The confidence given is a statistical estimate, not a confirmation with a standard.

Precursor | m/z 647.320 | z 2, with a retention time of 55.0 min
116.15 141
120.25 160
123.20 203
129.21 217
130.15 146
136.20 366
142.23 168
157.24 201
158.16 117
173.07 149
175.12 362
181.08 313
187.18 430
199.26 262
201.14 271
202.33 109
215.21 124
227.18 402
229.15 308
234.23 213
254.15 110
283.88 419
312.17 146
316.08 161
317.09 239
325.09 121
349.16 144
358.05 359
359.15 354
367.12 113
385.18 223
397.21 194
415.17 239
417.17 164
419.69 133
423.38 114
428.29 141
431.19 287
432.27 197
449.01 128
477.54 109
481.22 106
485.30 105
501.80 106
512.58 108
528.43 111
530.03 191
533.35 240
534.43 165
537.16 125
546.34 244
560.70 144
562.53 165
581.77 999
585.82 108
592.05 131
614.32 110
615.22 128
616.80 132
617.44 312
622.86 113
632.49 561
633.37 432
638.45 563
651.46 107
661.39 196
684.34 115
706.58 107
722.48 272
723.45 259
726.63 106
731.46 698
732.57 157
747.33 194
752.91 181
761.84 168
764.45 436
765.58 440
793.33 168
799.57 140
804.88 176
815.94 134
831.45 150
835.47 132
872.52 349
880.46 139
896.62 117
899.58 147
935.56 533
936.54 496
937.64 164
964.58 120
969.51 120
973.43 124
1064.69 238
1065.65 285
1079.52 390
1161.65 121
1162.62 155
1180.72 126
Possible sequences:
#1 ITDEAFAEIER | high, 99%
Elemental formula: C56H88N14O21
Intensity explained: 18%
From protein: Putative transcriptional regulator, GntR family (TK0001_1241, A0A2N9AKM1)
Precursor neutral mass: 1292.625 Da
Residues the ladder does not order: I9-E10
Explained peaks: 175.12 y1; 417.17 y3; 546.34 y4; 617.44 y5; 764.45 y6; 835.47 y7; 964.58 y8; 1079.52 y9; 1180.72 y10; 215.21 b2; 312.17 b3-H2O; 187.18 a2; 431.19 a4; 638.45 precursor-H2O 2+; 120.25 F immonium

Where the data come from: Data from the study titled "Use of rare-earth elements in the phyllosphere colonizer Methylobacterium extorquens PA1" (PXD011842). Derived from Methylorubrum extorquens PA1. Recorded for this sample: strain: PA1; material: bacterial cells. For digestion, trypsin was used. Which instrument and fragmentation? Orbitrap Fusion and HCD. Low-resolution MS/MS; allow 0.5 m/z on fragment masses.